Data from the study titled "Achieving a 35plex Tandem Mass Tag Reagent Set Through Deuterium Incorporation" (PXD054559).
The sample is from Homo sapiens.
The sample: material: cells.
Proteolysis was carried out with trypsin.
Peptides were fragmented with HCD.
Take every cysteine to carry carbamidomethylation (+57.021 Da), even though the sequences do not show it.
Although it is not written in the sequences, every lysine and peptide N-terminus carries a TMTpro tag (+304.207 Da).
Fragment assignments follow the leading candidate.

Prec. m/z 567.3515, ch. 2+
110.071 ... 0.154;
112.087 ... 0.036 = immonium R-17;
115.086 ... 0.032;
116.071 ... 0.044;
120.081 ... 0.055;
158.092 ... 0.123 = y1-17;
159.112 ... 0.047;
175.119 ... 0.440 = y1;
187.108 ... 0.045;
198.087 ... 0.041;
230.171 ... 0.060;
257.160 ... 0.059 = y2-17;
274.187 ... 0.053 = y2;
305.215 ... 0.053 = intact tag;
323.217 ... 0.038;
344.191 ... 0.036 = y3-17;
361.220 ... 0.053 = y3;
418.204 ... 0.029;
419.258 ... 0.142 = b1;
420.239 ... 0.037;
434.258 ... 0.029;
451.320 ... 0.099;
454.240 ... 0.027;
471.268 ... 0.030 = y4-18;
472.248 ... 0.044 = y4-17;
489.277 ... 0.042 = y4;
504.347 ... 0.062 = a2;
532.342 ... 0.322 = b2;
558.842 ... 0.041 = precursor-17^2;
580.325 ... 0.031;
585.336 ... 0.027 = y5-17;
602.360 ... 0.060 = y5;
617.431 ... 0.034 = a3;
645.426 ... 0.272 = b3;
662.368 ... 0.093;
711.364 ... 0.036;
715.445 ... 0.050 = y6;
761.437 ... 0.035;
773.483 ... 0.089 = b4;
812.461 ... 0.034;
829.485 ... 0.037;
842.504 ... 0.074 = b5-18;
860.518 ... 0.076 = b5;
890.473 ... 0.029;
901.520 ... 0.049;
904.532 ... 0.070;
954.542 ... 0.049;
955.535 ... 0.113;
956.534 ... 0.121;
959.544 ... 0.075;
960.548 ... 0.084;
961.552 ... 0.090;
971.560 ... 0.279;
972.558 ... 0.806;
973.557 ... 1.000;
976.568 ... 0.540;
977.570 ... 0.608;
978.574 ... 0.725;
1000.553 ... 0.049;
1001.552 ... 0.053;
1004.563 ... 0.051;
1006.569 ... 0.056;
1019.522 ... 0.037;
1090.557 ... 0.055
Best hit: NLIQSVR
Confidence: high, 99%
Formula: C43[13C]7H89N13[15N]2O14
Calculated monoisotopic mass: 1132.6889 Da
Mass error: -0.4 ppm
Backbone bonds with an ion: 6 of 6
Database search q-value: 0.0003
Organism: Homo sapiens